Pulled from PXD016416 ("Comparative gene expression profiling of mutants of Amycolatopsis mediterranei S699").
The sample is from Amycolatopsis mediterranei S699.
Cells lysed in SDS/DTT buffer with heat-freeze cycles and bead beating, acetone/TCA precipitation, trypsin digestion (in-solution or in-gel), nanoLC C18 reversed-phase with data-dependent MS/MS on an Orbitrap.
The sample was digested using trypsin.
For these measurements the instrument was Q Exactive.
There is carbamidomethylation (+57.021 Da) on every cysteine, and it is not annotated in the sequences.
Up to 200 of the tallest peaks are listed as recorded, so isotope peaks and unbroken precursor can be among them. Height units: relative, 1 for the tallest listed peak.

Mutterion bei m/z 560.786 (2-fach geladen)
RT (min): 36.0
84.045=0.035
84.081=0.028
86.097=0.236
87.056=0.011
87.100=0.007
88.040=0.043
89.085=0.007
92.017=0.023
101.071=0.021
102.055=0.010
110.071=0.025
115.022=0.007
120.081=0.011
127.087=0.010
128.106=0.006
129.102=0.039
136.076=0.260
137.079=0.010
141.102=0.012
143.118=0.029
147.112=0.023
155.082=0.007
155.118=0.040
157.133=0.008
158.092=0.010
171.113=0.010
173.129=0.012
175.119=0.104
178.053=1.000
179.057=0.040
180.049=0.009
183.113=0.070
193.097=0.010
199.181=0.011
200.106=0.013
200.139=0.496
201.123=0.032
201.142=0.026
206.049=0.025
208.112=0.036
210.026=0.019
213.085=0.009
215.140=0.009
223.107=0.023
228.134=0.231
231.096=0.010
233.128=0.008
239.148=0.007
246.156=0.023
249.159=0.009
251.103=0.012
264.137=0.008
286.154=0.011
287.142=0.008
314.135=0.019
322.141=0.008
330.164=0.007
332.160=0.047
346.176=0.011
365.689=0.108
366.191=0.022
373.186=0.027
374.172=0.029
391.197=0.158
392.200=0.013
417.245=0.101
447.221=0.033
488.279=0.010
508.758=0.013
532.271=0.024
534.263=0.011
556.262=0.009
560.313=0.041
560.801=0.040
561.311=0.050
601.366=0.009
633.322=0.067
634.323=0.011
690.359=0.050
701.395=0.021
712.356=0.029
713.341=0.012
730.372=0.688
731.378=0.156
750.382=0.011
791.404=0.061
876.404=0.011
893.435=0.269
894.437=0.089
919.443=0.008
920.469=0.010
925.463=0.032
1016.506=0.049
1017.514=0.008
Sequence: NLYPTDIER
Est. probability: 99%
Mods: none
Elemental formula: C49H77N13O17
Calculated mass: 1119.5560 Da
Matched intensity: 61%
Protein's organism: Amycolatopsis mediterranei
Neutral mass: 1119.557 Da
Labelled peaks: 175.12 = y1 +R | 417.25 = y3 +IE | 532.27 = y4 +D | 633.32 = y5 +T | 730.37 = y6 +P | 365.69 = y6(2+) | 893.44 = y7 +Y | 447.22 = y7(2+) | 228.13 = b2 +NL | 391.20 = b3 +Y | 158.09 = y1-NH3 | 286.15 = y2-H2O | 712.36 = y6-H2O | 713.34 = y6-NH3 | 876.40 = y7-NH3 | 373.19 = b3-H2O | 374.17 = b3-NH3 | 87.06 = a1 | 200.14 = a2 | 314.14 = internal-PTD | 330.16 = internal-TDI | 556.26 = internal-PTDIE | 84.05 = E-H2O immonium | 86.10 = L/I immonium | 88.04 = D immonium | 102.06 = E immonium | 136.08 = Y immonium | 87.10 = L/I immonium isotope | 137.08 = Y immonium isotope | 201.14 = a2 isotope | 366.19 = y6(2+) isotope | 392.20 = b3 isotope | 634.32 = y5 isotope | 731.38 = y6 isotope | 894.44 = y7 isotope